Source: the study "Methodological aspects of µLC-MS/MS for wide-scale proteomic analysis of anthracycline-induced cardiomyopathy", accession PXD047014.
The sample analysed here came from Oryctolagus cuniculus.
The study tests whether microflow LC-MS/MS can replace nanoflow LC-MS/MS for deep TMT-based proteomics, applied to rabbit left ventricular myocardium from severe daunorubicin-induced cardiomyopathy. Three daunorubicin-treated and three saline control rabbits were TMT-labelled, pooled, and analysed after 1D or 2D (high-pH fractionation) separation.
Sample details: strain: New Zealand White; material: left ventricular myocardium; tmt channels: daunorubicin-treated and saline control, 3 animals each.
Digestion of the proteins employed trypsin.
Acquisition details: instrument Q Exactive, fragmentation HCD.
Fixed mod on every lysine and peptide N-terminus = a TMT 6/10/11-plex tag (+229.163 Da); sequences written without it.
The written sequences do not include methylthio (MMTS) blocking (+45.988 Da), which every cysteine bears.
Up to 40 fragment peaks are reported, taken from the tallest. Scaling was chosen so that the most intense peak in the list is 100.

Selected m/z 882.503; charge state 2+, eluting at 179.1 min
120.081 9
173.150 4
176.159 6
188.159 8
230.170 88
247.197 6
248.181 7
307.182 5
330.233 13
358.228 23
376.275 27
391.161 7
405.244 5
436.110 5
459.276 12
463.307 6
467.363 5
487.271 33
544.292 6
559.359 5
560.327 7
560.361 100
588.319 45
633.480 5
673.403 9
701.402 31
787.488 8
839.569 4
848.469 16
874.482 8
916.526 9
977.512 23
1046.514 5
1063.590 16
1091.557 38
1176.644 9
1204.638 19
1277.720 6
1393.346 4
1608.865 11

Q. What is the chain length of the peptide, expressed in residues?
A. A total of 11 residues.

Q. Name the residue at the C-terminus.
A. Residue: lysine (K).

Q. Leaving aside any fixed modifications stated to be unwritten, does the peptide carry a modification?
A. No reportable modification.

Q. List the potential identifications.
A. QETIFENLPSK (confident, 99%)

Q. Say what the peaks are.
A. 560.361 = y3, 230.170 = whole tag, 588.319 = b3, 1091.557 = b7, 487.271 = b2, 701.402 = b4, 376.275 = y1, 358.228 = b1, 977.512 = b6, 1204.638 = b8, 1063.590 = y7, 848.469 = b5, 330.233 = a1, 459.276 = a2, 1176.644 = a8, 916.526 = y6, 120.081 = imm F, 673.403 = a4, 787.488 = y5, 560.327 = a3, 391.161 = internal-FEN, 1277.720 = y9, 463.307 = y2

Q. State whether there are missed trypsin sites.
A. None.

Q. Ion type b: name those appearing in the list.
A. b1, b2, b3, b4, b5, b6, b7 and b8.

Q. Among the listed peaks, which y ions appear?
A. y1, y2, y3, y5, y6, y7 and y9.

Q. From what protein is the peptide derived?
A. Serotransferrin (TF, P19134), residues 226 to 236; number of other genes with the same peptide: 1.